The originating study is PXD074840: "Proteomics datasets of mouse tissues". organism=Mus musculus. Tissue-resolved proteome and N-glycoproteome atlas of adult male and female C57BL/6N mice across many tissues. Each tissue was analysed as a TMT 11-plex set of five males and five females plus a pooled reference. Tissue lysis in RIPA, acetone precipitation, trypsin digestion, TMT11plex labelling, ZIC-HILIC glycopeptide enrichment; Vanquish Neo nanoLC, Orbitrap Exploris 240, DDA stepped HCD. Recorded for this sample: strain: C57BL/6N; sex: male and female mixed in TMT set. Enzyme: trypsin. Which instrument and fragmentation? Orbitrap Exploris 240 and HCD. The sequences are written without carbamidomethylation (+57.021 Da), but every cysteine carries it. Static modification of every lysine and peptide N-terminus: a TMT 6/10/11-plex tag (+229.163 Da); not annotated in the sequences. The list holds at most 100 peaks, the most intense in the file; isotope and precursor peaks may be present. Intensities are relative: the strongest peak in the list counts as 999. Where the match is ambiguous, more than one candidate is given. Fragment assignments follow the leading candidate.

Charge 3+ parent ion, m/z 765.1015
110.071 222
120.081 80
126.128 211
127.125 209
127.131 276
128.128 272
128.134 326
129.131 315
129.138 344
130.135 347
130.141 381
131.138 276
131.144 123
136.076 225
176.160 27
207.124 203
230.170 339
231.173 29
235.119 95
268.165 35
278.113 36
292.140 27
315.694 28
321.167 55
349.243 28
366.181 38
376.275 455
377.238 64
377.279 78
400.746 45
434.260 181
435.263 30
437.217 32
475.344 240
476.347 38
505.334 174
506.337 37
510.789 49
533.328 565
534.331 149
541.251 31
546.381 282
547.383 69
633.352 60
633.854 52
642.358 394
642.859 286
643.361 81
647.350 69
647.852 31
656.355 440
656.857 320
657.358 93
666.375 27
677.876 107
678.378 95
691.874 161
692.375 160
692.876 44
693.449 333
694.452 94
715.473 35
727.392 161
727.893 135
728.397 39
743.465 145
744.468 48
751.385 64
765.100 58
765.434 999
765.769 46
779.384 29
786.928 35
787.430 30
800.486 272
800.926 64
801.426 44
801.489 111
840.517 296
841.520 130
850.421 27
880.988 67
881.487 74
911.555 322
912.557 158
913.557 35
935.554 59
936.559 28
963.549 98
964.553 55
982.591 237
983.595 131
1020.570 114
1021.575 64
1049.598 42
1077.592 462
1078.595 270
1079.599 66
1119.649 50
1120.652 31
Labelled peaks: 376.28 [y1]; 475.34 [y2]; 546.38 [y3]; 693.45 [y4]; 840.52 [y5]; 911.56 [y6]; 982.59 [y7]; 1119.65 [y8]; 880.99 [y15++]; 377.24 [b1]; 434.26 [b2]; 533.33 [b3]; 743.47 [b5]; 800.49 [b6]; 963.55 [b7]; 1020.57 [b8]; 1077.59 [b9]; 656.36 [b11++]; 691.87 [b12++]; 727.39 [b13++]; 800.93 [b14++]; 647.35 [b11-H2O++]; 349.24 [a1]; 505.33 [a3]; 715.47 [a5]; 935.55 [a7]; 1049.60 [a9]; 765.10 [parent+++]; 207.12 [internal-PH-CO]; 235.12 [internal-PH]; 268.17 [internal-PLG]; 278.11 [internal-GYG]; 292.14 [internal-GPH]; 366.18 [internal-AFF]; 437.22 [internal-AAFF]; 110.07 [imm. H]; 120.08 [imm. F]; 136.08 [imm. Y]; 230.17 [tag ion]; 126.13 [tag reporter]; 127.13 [tag reporter]; 127.13 [tag reporter]; 128.13 [tag reporter]; 128.13 [tag reporter]; 129.13 [tag reporter]; 129.14 [tag reporter]; 130.14 [tag reporter]; 130.14 [tag reporter]; 131.14 [tag reporter]; 131.14 [tag reporter]; 231.17 [tag ion 13C]; 377.28 [y1 13C]; 435.26 [b2 13C]; 476.35 [y2 13C]; 506.34 [a3 13C]; 534.33 [b3 13C]; 547.38 [y3 13C]; 647.85 [b11-H2O++ 13C]; 656.86 [b11++ 13C]; 657.36 [b11++ 13C2]; 692.38 [b12++ 13C]; 692.88 [b12++ 13C2]; 694.45 [y4 13C]; 727.89 [b13++ 13C]; 728.40 [b13++ 13C2]; 744.47 [b5 13C]; 801.43 [b14++ 13C]; 801.49 [b6 13C]; 841.52 [y5 13C]; 881.49 [y15++ 13C]; 912.56 [y6 13C]; 913.56 [y6 13C2]; 936.56 [a7 13C]; 964.55 [b7 13C]; 983.60 [y7 13C]; 1021.58 [b8 13C]; 1078.60 [b9 13C]; 1079.60 [b9 13C2]; 1120.65 [y8 13C]
Rank 1: FGVPLGYGGPHAAFFAVK (99%)
Molecular formula: C107[13C]8H167N23[15N]2O24; Cleavages seen: 16 of 17; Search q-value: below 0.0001; Neutral mass: 2292.283 Da; Residues whose order the peaks leave open: P4-L5